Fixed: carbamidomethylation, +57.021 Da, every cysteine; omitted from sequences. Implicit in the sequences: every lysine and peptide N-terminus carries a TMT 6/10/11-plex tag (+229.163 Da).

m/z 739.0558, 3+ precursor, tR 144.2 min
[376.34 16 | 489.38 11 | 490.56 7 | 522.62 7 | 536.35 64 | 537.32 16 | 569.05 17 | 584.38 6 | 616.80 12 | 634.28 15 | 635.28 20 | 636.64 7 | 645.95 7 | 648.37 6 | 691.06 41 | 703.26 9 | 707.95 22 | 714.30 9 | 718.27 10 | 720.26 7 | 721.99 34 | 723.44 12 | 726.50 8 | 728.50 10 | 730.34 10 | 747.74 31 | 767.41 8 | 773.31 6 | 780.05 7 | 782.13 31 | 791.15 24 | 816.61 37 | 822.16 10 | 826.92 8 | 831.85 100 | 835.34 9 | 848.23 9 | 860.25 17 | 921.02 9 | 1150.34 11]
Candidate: FDEVQSSGGMILSVCK
Chance of being right: 0.99
PTMs: only the fixed ones | Formula: C90[13C]8H161N21[15N]2O30S2 | Monoisotopic mass: 2214.1430 Da | Precursor error: +1.1 ppm | Intensity explained: 43% | Cleavages seen: 8 of 15 | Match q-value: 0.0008 | Protein match: Isoform 3 of CLIP-associating protein 2 (CLASP2, O75122-3) | Location: 223-238 | Protein's organism: Homo sapiens
Ion assignments: 376.34: y1+, 536.35: y2+, 635.28: y3+, 835.34: y5+, 720.26: b4+, 848.23: b5+, 634.28: b10++, 691.06: b11++, 747.74: b12++, 791.15: b13++, 782.13: b13-H2O++, 569.05: y8++ or b9++, 537.32: y2+ isotope

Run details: The sample under study is from Homo sapiens. Protein cleavage by trypsin. The peptide ions were fragmented by CID; the mass spectrometer was Orbitrap Fusion. Fragment m/z values are accurate only to about 0.5.